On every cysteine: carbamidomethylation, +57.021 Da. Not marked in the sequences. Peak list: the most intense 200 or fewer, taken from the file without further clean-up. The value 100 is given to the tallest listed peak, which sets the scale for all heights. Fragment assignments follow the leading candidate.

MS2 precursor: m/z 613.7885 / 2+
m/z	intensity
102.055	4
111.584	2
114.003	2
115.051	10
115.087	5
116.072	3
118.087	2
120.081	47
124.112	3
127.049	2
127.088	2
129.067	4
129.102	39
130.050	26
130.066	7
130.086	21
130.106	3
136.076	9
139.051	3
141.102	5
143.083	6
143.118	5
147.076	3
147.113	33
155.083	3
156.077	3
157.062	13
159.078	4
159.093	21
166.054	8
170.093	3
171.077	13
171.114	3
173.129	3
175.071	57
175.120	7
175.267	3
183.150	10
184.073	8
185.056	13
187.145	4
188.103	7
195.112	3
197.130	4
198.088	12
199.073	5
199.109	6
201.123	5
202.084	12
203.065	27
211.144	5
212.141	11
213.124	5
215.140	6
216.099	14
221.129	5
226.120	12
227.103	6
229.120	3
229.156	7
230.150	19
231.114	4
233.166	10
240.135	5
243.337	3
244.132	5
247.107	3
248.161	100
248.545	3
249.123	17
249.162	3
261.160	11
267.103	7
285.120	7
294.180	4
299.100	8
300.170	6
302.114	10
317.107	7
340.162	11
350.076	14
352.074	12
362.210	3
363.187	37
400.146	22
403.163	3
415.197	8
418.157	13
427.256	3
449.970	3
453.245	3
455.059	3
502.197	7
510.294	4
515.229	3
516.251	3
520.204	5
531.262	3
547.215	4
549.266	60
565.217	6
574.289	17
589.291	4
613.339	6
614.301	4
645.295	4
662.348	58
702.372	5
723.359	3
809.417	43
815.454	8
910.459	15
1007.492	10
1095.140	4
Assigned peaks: 147.11 y1 +K, 248.16 y2 +T, 363.19 y3 +D, 549.27 y4 +W, 662.35 y5 +L, 809.42 y6 +F, 910.46 y7 +T, 203.07 b2 +DS, 317.11 b3 +N, 418.16 b4 +T, 565.22 b5 +F, 129.10 y1-H2O, 130.09 y1-NH3, 230.15 y2-H2O, 531.26 y4-H2O, 1007.49 y8-NH3, 185.06 b2-H2O, 299.10 b3-H2O, 400.15 b4-H2O, 547.22 b5-H2O, 175.07 a2, 184.07 internal SN-H2O, 188.10 internal NT-CO, 198.09 internal NT-H2O, 202.08 internal SN, 216.10 internal NT, 221.13 internal TF-CO, 231.11 internal TF-H2O, 233.17 internal FL-CO, 249.12 internal TF, 261.16 internal FL, 300.17 internal LW, 302.11 internal WD, 403.16 internal WDT, 415.20 internal LWD, 120.08 imm F, 159.09 imm W, 249.16 y2 isotope
First choice: DSNTFLWDTK
Confidence: 0.99
Competing matches: none in contention
Chemical formula: C55H79N13O19 | Calculated monoisotopic mass: 1225.5615 Da | Precursor error: +0.8 ppm | Intensity explained: 65% | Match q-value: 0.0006 | Protein: Protein transport protein SEC31 (DASC09_040240, A0AAV5QPM1) | Residues: 309-318 | Observed mass: 1225.562 Da

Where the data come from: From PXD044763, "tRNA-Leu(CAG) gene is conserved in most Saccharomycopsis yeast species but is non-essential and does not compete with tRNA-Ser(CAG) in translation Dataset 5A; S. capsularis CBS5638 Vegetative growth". Sample source (organism): Saccharomycopsis capsularis. The sample: strain: CBS5638; material: cells; time: 3 days (vegetative growth); medium: YPD agar. Digestion: trypsin. Mass spectrometer used: Q Exactive. Charge deconvolution was applied to those fragments whose charge was readable.